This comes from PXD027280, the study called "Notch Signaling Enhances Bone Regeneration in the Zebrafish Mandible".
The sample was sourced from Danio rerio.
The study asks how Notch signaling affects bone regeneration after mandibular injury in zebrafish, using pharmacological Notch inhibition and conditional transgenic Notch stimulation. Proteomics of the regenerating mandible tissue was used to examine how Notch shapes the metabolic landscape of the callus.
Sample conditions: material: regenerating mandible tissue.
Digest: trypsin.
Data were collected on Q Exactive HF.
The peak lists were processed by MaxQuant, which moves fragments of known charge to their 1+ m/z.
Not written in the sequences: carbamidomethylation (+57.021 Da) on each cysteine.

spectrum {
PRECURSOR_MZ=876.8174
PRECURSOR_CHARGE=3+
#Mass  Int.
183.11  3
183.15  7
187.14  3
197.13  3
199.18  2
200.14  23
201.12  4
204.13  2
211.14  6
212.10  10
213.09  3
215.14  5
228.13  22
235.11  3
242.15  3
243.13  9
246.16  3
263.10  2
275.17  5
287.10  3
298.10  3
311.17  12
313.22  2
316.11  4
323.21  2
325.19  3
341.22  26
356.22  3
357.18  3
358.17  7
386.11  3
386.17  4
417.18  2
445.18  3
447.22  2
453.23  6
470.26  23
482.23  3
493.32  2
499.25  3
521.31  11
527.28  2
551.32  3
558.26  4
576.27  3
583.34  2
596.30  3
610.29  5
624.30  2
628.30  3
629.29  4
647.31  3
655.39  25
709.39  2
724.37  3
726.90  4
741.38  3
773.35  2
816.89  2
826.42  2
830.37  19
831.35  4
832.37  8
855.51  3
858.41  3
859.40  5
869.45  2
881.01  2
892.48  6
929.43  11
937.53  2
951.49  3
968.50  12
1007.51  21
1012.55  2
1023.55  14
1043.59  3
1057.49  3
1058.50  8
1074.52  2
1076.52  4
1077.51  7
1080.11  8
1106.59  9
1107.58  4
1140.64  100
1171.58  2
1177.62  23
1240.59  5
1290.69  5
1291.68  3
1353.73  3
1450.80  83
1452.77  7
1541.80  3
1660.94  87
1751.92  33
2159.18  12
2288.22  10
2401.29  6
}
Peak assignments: y6 (655.39) | y8 (855.51) | y10 (1043.59) | y11 (1140.64) | y13 (1353.73) | y14 (1450.80) | y16 (1660.94) | y18(2+) (937.53) | y20(2+) (1023.55) | y21 (2159.18) | y21(2+) (1080.11) | y22 (2288.22) | y23 (2401.29) | b2 (228.13) | b3 (341.22) | b4 (470.26) | b5 (583.34) | b8 (869.45) | b9 (968.50) | y2-NH3 (201.12) | b3-H2O (323.21) | b4-NH3 (453.23) | b9-NH3 (951.49) | a2 (200.14) | a3 (313.22) | internal PL-CO (183.15) | internal VP (197.13) | internal PL (211.14) | internal PN (212.10) | internal LE-CO (215.14) | internal LE (243.13) | internal GDN (287.10) | internal NVP (311.17) | internal LPN (325.19) | internal LLE (356.22) | internal GDNV (386.17) | internal PLPNV (521.31) | internal PNVPST (596.30)
Likeliest peptide: NLLEIGDNVPLPNVPSTSLPSRPAK (high, 99%)
Chemical formula: C116H194N32O37 | Calculated monoisotopic mass: 2627.4283 Da | Explained intensity: 65% | Bond coverage: 13 of 24 | Protein: Charged multivesicular body protein 4b (chmp4b, Q7ZVC4) | Protein's organism: Danio rerio | Neutral mass: 2627.430 Da | Residues whose order the peaks leave open: N1-L2, G6-D7, P10-L11, N13-V14, S16-T17, S18-L19, P20-K25